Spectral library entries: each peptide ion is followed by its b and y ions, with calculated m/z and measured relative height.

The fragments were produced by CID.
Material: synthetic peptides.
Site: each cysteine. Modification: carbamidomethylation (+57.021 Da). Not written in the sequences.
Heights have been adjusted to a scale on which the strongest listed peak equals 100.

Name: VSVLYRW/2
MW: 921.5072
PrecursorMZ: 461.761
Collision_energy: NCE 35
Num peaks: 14
187.108 27 b2+
205.097 35 y1+
286.176 18 b3+
359.716 8 b6++
361.198 19 y2+
368.711 24 y5++
399.260 42 b4+
412.227 7 y6++
524.262 100 y3+
562.324 5 b5+
637.346 86 y4+
718.425 36 b6+
736.414 89 y5+
823.446 19 y6+

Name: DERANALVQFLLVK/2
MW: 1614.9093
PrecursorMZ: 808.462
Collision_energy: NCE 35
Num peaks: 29
246.181 1 y2+
359.265 3 y3+
385.693 2 b7++
435.227 1 b8++
472.215 2 b4+
499.257 3 b9++
515.837 2 y9++
572.858 16 y10++
586.258 1 b5+
619.418 3 y5+
629.333 10 b11++
657.295 2 b6+
685.875 3 b12++
686.427 7 y12++
735.409 1 b13++
747.476 3 y6+
750.948 100 y13++
770.379 6 b7+
846.545 2 y7+
869.448 9 b8+
959.629 2 y8+
997.506 10 b9+
1030.666 2 y9+
1144.709 9 y10+
1215.746 2 y11+
1257.659 10 b11+
1370.743 12 b12+
1371.847 6 y12+
1469.811 8 b13+

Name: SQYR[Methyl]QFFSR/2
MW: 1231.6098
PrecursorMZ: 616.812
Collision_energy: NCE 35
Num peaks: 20
175.119 6 y1+
216.098 25 b2+
262.151 9 y2+
342.677 1 y5++
379.161 11 b3+
409.219 21 y3+
412.706 10 b6++
427.735 8 y6++
486.240 3 b7++
509.267 21 y7++
529.756 4 b8++
549.278 19 b4+
556.288 47 y4+
573.296 8 y8++
677.337 12 b5+
684.346 100 y5+
824.405 50 b6+
971.473 66 b7+
1017.526 4 y7+
1058.505 68 b8+

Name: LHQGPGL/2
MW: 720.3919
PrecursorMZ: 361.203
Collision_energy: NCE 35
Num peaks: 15
132.102 38 y1+
189.123 18 y2+
218.619 2 b4++
251.150 100 b2+
267.145 16 b5++
286.176 40 y3+
295.656 16 b6++
304.661 11 y6++
343.198 90 y4+
379.209 39 b3+
436.230 38 b4+
471.256 60 y5+
533.283 14 b5+
590.305 86 b6+
608.315 14 y6+